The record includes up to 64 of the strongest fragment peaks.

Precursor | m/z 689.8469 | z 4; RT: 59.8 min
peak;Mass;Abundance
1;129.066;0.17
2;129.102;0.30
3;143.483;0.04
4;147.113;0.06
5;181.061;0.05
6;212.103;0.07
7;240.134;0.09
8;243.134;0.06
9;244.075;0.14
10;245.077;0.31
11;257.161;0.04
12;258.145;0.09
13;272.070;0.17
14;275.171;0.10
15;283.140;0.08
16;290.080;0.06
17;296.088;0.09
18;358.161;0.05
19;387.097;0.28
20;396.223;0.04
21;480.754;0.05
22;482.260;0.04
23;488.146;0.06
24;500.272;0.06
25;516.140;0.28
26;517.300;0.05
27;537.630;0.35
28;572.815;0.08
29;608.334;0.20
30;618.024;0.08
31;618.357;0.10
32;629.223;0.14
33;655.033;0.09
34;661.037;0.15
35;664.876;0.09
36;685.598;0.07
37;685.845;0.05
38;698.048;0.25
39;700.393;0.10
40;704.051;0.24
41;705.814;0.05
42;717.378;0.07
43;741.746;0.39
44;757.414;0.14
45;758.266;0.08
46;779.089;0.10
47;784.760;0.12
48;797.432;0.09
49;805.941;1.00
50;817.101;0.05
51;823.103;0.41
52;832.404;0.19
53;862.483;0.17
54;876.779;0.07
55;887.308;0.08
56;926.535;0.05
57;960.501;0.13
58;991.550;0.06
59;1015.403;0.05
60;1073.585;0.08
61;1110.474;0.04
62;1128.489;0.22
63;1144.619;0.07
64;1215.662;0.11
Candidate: EC(cam)DELEEKLPNAIAALKDAELEQK
Estimated probability: 99%
Other contenders: none
Modified residues: carbamidomethylation on C2
Chemical formula: C117H194N30O44S
Backbone bonds with an ion: 20 of 23
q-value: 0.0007
Protein: Mitotic chromosome and X-chromosome-associated protein mix-1 (mix-1, Q09591)
Position in protein: 861-884
Precursor neutral mass: 2755.358 Da
Order taken from the database: E1-C2, A19-E20, L21-E22
Peak labels: y1 +K = 147.11, y2 +Q = 275.17, y4 +LE = 517.30, y6 +AE = 717.38, y7 +D = 832.40, y8 +K = 960.50, y8^2 = 480.75, y9 +L = 1073.59, y10 +A = 1144.62, y10^2 = 572.82, y11 +A = 1215.66, y11^2 = 608.33, y12^2 +I = 664.88, y13^2 +A = 700.39, y14^2 +N = 757.41, y15^2 +P = 805.94, y15^3 = 537.63, y16^2 +L = 862.48, y17^2 +K = 926.54, y17^3 = 618.02, y18^3 +E = 661.04, y19^3 +E = 704.05, y20^3 +L = 741.75, y21^3 +E = 784.76, y22^3 +D = 823.10, b2 +EC(cam) = 290.08, y1-H2O = 129.10, y2-H2O = 257.16, y2-NH3 = 258.15, y4-NH3 = 500.27, y15-NH3^2 = 797.43, b2-H2O = 272.07, b3-H2O = 387.10, b4-H2O = 516.14, b5-H2O = 629.22, b6-H2O = 758.27, b7-H2O = 887.31, b8-H2O = 1015.40, b9-H2O = 1128.49, b12-H2O^2 = 705.81, int. PN = 212.10, int. EL = 243.13, int. DE = 245.08, int. PNA = 283.14, int. DEL = 358.16, int. LPNA = 396.22, y17^3 M+1 = 618.36

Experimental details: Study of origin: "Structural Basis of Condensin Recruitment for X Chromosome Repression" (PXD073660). This sample is of Caenorhabditis elegans origin. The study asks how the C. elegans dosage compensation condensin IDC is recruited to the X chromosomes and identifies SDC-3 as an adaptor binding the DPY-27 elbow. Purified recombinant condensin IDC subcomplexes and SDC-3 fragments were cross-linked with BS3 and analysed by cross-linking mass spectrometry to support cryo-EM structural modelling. Experimental condition: treatment: BS3 cross-linking; dose: 0.5 mM BS3; extract: in-gel trypsin digest of cross-linked bands. Digestion was done with trypsin. The instrument used was Orbitrap Ascend.